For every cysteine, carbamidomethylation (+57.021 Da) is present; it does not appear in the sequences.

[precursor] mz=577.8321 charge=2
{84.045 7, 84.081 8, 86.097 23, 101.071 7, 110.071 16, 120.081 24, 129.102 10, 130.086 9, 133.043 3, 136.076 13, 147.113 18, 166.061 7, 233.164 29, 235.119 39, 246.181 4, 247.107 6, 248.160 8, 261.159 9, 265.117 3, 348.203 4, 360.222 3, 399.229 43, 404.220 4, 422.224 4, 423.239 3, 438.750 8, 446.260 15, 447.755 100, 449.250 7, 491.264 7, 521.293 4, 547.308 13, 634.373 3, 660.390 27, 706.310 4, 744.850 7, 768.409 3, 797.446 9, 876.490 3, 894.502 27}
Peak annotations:
  84.081 immonium K-NH3
  86.097 immonium L/I
  110.071 immonium H
  120.081 immonium F
  129.102 y1-H2O
  130.086 y1-NH3
  147.113 y1
  233.164 a2
  235.119 int. PH
  248.160 y2
  261.159 b2
  348.203 int. PHI
  399.229 y7 2+
  438.750 y8-H2O 2+
  446.260 y4
  447.755 y8 2+
  449.250 int. PHIT
  521.293 y9 2+
  547.308 y5
  660.390 y6
  797.446 y7
  876.490 y8-H2O
  894.502 y8
ID: LFPHITPTTK (0.99)
PTMs: none; Theoretical neutral mass: 1153.6495 Da; Intensity explained: 84%; Bonds covered: 8 of 9; Protein's organism: Nezara viridula

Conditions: The origin of the sample is Nezara viridula. Sample details: material: salivary glands; sex and stage: mature female; extract: soluble protein extract, trypsin digest. The peptides come from proteins digested with trypsin. The spectra were recorded on Q Exactive Plus.